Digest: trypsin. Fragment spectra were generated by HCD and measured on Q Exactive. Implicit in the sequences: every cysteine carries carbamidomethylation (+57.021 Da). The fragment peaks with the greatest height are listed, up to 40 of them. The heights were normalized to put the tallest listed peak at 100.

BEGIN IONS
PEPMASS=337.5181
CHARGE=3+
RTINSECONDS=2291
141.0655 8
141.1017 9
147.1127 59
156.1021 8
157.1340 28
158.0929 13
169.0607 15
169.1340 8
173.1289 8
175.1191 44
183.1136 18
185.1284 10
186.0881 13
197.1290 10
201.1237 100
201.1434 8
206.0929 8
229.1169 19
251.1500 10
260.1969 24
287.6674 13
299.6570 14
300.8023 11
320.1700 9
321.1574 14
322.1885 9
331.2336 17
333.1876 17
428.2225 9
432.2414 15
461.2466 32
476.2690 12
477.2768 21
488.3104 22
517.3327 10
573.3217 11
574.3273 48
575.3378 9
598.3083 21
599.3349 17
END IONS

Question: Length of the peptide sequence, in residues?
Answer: The peptide is 9 residues long.

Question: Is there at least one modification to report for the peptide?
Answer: Negative.

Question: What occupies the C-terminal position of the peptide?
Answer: Residue: arginine (R).

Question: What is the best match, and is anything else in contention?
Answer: DLALHQTGR
Chance of being right: 98%

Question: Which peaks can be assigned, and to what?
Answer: y1 175.1191, y3 333.1876, y4 461.2466, y5 598.3083, y5^2 299.6570, b2 229.1169, y1-NH3 158.0929, a2 201.1237, ALH internal 322.1885

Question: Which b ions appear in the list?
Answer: b2.

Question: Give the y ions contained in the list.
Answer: y1, y3, y4 and y5.

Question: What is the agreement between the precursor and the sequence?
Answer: A theoretical m/z of 337.5174 puts the error at +2.0 ppm.

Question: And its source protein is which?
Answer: L-2-hydroxyglutarate dehydrogenase, mitochondrial (L2hgdh, D3ZVS2), residues 84 to 92.